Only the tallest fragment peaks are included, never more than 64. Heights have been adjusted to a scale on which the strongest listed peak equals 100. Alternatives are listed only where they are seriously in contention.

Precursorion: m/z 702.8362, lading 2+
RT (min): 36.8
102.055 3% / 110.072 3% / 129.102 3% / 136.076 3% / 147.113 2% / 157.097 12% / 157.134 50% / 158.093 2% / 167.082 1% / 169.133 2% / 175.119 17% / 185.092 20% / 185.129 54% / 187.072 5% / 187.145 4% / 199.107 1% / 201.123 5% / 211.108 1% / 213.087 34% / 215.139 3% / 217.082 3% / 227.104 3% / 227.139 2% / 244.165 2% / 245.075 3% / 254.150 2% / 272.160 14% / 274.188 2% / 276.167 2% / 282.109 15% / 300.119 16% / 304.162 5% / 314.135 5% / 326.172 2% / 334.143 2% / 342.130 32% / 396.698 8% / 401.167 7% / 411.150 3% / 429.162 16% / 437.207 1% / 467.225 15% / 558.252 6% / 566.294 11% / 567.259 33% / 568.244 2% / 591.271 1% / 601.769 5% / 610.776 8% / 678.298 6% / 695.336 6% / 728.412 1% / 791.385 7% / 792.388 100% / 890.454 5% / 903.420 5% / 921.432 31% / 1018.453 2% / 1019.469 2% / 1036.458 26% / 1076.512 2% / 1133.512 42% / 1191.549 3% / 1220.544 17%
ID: ALSPDEPEVYER, confident
Monoisotopic mass: 1403.6569 Da
Intensity explained: 89%
Bond coverage: 10 of 11
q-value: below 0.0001
Protein match: Conserved domain protein (MXAN_1193, Q1DD21)
Position in protein: 539-550
Neutral mass: 1403.658 Da
Order not shown by the fragments: A1-L2
Peak labels: 102.055 (immonium E), 136.076 (immonium Y), 157.097 (SP-CO internal), 157.134 (a2), 158.093 (y1-NH3), 167.082 (SP-H2O internal), 175.119 (y1), 185.092 (SP internal), 185.129 (b2), 199.107 (EP-CO internal), 201.123 (LS internal), 213.087 (PD internal), 217.082 (DE-CO internal), 227.104 (EP internal), 244.165 (a3), 245.075 (DE internal), 254.150 (b3-H2O), 272.160 (b3), 282.109 (SPD-H2O internal), 300.119 (SPD internal), 304.162 (y2), 326.172 (PEV internal), 342.130 (PDE internal), 396.698 (y6²⁺), 429.162 (SPDE internal), 467.225 (y3), 558.252 (y9-H2O²⁺), 566.294 (y4), 567.259 (y9²⁺), 601.769 (y10-H2O²⁺), 610.776 (y10²⁺), 695.336 (y5), 792.388 (y6), 903.420 (y7-H2O), 921.432 (y7), 1018.453 (y8-H2O), 1036.458 (y8), 1133.512 (y9), 1220.544 (y10)
Likely co-fragmented peptide: ITDGEVLSC(+57.02)AANR/2 at m/z 703.34, with 215.139 (b2), 591.271 (y5), 678.298 (y6), 791.385 (y7), 890.454 (y8), 1076.512 (y10), 1191.549 (y11)

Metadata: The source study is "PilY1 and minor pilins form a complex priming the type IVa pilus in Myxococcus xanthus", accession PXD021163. Taxonomy: Myxococcus xanthus DK 1622. Conditions of this sample: strain: DK1622 derivative. Proteins were subjected to digestion with trypsin. The spectra were recorded on Q Exactive.